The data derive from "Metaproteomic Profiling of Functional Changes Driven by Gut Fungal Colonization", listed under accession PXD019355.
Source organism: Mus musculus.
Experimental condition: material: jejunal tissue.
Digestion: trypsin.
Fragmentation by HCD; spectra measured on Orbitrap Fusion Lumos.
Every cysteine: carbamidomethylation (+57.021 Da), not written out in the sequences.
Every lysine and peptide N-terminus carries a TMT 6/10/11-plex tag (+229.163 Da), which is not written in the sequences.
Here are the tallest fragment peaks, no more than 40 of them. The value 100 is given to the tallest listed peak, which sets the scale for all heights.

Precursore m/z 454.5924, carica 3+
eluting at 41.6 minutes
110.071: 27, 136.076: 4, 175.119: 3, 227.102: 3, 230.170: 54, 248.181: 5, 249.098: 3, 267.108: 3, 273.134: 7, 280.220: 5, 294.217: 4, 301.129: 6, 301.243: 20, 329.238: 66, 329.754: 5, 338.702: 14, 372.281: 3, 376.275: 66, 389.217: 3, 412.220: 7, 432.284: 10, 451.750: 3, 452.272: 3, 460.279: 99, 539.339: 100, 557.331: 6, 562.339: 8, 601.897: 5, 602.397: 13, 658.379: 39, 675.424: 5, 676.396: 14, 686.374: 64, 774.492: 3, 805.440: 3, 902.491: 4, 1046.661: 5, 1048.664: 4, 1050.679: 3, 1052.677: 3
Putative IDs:
  VMPEHYK (confident, 99%)
Modified residues: only the fixed ones
Elemental formula: C57[13C]8H102N12[15N]2O15S
Monoisotopic mass: 1360.7579 Da
Precursor mass error: -1.8 ppm
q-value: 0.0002
Observed mass: 1360.755 Da
Peptide ends: one end was not made by the enzyme
Interpreted peaks: [(110.071, "imm(H)"), (136.076, "imm(Y)"), (227.102, "PE internal"), (230.170, "whole tag"), (249.098, "EH-H2O internal"), (267.108, "EH internal"), (273.134, "HY-CO internal"), (301.129, "HY internal"), (301.243, "a1"), (329.238, "b1"), (338.702, "y3^2"), (376.275, "y1"), (412.220, "b5^2"), (432.284, "a2"), (451.750, "y5^2"), (460.279, "b2"), (539.339, "y2"), (557.331, "b3"), (658.379, "a4"), (676.396, "y3"), (686.374, "b4"), (805.440, "y4"), (902.491, "y5")]